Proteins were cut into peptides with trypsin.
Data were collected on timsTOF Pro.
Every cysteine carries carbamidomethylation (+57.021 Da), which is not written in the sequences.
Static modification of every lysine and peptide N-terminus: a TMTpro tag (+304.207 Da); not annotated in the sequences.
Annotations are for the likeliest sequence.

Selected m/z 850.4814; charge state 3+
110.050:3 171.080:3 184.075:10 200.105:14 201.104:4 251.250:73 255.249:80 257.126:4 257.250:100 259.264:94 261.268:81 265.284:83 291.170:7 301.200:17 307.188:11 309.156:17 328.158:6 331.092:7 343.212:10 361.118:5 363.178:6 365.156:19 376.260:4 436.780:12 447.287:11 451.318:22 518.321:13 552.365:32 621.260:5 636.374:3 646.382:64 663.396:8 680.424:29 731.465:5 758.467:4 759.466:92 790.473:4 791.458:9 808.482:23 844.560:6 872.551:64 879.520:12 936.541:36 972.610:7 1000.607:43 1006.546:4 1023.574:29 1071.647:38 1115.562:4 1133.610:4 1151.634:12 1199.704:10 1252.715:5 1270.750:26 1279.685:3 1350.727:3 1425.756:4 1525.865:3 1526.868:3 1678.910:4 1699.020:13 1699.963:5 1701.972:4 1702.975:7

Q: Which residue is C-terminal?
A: Lysine (K)

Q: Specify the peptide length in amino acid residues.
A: 19 amino acid residues.

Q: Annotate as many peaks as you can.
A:
- y1 +K, 451.318
- y2 +T, 552.365
- y3 +Q, 680.424
- y4 +Q, 808.482
- y5 +A, 879.520
- y6 +G, 936.541
- y7 +S, 1023.574
- y8 +Q, 1151.634
- y9 +Q, 1279.685
- y10 +A, 1350.727
- b2 +AA, 447.287
- b3 +A, 518.321
- b4 +Q, 646.382
- b5 +L, 759.466
- b6 +L, 872.551
- b7 +Q, 1000.607
- b8 +A, 1071.647
- b9 +Q, 1199.704
- b10 +A, 1270.750
- b12 +QQ, 1526.868
- y3-NH3, 663.396
- y4-H2O, 790.473
- y4-NH3, 791.458
- y7-NH3, 1006.546
- y8-H2O, 1133.610
- a6, 844.560
- a7, 972.610
- internal-QQ, 257.126
- internal-QAQ, 328.158

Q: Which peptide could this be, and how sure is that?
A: AAAQLLQAQAQQSGAQQTK [very high]

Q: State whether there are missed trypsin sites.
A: No, none.

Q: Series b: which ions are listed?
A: b2, b3, b4, b5, b6, b7, b8, b9, b10 and b12.